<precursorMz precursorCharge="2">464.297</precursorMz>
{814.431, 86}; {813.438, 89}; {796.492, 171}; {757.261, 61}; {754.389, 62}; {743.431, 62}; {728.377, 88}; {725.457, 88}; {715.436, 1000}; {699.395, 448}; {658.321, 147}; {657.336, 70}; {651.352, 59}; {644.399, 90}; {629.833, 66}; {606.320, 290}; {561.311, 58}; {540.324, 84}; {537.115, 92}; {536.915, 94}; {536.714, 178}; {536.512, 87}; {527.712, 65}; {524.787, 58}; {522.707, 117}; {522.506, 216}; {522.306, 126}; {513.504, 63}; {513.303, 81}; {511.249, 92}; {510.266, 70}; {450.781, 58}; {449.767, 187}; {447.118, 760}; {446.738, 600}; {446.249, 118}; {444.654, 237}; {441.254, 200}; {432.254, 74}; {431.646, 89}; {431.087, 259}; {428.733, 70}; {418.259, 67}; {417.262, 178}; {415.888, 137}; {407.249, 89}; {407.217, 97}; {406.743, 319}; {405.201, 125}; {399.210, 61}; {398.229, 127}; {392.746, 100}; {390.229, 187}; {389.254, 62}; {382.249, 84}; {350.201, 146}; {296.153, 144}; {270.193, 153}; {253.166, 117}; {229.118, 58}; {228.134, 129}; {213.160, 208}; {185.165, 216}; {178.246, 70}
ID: VLAEKLAAI
Est. probability: 0.98
Mods: none; Calculated monoisotopic mass: 926.5801 Da; Share of listed intensity explained: 18%; Protein's organism: Homo sapiens; Order taken from the database: V1-L2, E4-A7
What each peak is:
{814.431, 86} ?; {813.438, 89} ?; {796.492, 171} b8; {757.261, 61} ?; {754.389, 62} ?; {743.431, 62} ?; {728.377, 88} ?; {725.457, 88} b7; {715.436, 1000} y7; {699.395, 448} ?; {658.321, 147} ?; {657.336, 70} ?; {651.352, 59} ?; {644.399, 90} y6; {629.833, 66} ?; {606.320, 290} ?; {561.311, 58} ?; {540.324, 84} ?; {537.115, 92} ?; {536.915, 94} ?; {536.714, 178} ?; {536.512, 87} ?; {527.712, 65} ?; {524.787, 58} ?; {522.707, 117} ?; {522.506, 216} ?; {522.306, 126} ?; {513.504, 63} ?; {513.303, 81} ?; {511.249, 92} ?; {510.266, 70} ?; {450.781, 58} ?; {449.767, 187} ?; {447.118, 760} ?; {446.738, 600} ?; {446.249, 118} ?; {444.654, 237} ?; {441.254, 200} ?; {432.254, 74} ?; {431.646, 89} ?; {431.087, 259} ?; {428.733, 70} ?; {418.259, 67} ?; {417.262, 178} ?; {415.888, 137} ?; {407.249, 89} ?; {407.217, 97} ?; {406.743, 319} ?; {405.201, 125} ?; {399.210, 61} ?; {398.229, 127} ?; {392.746, 100} ?; {390.229, 187} ?; {389.254, 62} ?; {382.249, 84} ?; {350.201, 146} ?; {296.153, 144} ?; {270.193, 153} ?; {253.166, 117} ?; {229.118, 58} ?; {228.134, 129} ?; {213.160, 208} b2; {185.165, 216} a2; {178.246, 70} ?

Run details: Organism of origin: Homo sapiens. The sample: material: CD34-enriched hematopoietic progenitor cells from mobilized blood; clinical group: benign (no hematological malignancy); extract: HLA class I peptides (W6/32 immunoaffinity); method: nano-LC-MS/MS, Orbitrap Fusion Lumos, CID, positive. Data were acquired on peptides that had not been treated with a protease. The method of fragmentation was CID.